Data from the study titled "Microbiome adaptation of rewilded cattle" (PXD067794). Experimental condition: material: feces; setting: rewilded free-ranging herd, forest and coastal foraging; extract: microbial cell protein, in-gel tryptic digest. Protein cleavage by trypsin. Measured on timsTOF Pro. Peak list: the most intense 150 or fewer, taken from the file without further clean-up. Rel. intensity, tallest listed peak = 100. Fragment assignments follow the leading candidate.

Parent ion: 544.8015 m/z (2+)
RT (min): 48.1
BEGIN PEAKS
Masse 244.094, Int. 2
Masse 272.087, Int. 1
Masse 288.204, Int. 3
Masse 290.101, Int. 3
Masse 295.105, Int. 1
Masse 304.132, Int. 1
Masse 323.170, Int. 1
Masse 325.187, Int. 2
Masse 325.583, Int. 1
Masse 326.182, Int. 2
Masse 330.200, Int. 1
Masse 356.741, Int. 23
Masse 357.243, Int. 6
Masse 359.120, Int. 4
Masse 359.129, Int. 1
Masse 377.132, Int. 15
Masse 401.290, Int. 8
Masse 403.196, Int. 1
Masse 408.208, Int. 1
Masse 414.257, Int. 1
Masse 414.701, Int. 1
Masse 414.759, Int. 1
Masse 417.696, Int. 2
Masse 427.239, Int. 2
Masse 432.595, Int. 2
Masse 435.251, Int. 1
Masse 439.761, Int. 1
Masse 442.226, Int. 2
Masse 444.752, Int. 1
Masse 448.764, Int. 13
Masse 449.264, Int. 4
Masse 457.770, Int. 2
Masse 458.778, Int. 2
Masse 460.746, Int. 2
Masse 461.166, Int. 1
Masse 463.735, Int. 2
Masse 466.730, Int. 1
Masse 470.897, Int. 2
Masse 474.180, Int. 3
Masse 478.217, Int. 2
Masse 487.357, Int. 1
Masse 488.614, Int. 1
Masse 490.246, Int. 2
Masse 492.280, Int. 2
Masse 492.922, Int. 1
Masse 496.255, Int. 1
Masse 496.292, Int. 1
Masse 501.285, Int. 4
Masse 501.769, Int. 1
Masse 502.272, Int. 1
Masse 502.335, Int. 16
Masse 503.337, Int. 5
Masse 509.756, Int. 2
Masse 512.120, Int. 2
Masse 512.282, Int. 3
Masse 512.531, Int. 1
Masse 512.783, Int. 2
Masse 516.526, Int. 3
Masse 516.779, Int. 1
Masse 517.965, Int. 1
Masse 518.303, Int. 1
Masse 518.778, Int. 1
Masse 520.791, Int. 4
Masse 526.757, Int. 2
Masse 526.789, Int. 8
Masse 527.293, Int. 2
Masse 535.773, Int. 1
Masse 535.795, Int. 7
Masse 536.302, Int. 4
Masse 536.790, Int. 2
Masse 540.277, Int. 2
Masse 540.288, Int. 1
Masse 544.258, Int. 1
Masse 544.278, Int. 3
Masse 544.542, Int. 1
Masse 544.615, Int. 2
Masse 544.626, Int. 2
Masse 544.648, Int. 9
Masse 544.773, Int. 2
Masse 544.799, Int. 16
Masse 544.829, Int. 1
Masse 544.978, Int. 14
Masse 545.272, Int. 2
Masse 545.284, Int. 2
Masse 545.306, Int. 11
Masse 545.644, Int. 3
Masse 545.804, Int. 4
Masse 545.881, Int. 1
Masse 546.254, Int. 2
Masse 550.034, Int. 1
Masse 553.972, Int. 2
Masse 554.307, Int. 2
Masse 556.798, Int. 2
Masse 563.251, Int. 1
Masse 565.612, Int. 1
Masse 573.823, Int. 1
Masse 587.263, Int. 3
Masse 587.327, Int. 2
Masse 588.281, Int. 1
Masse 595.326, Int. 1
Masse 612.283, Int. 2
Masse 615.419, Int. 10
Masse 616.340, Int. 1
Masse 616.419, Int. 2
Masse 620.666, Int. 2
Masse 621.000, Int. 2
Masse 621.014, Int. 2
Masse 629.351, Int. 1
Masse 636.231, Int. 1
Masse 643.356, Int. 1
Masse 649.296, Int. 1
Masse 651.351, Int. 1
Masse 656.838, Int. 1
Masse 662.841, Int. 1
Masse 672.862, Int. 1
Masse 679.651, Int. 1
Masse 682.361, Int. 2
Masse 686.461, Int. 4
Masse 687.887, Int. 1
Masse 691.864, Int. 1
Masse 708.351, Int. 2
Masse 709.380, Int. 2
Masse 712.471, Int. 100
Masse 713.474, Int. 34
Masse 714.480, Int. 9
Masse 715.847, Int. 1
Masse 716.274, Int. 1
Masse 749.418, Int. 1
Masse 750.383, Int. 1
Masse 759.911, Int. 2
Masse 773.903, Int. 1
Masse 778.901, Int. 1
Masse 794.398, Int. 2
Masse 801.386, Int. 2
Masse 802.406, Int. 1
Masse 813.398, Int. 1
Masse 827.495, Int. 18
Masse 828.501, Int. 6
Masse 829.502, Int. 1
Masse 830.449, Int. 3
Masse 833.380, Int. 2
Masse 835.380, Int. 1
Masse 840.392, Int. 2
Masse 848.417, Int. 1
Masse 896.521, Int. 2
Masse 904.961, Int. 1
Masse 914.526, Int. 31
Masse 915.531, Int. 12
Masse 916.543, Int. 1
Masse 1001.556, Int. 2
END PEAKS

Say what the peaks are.
mz,ion
288.204,y2 +LR
401.290,y3 +L
502.335,y4 +T
615.419,y5 +L
712.471,y6 +P
356.741,y6++
827.495,y7 +D
414.257,y7++
914.526,y8 +S
457.770,y8++
1001.556,y9 +S
501.285,y9++
377.132,b4
474.180,b5 +P
587.263,b6 +L
801.386,b8 +TL
896.521,y8-H2O
448.764,y8-H2O++
492.280,y9-H2O++
244.094,b3-H2O
359.120,b4-H2O
535.795,precursor-H2O++
544.799,precursor++
357.243,y6++ M+1
414.759,y7++ M+1
449.264,y8-H2O++ M+1
503.337,y4 M+1
536.302,precursor-H2O++ M+1
616.419,y5 M+1
713.474,y6 M+1
714.480,y6 M+2
828.501,y7 M+1
829.502,y7 M+2
915.531,y8 M+1

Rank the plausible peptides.
SSSDPLTLLR (high)

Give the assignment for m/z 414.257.
m/z 414.257 is assigned as y7++, that is, the last 7 residues (DPLTLLR), charge 2+.

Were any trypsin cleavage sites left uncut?
The peptide contains none.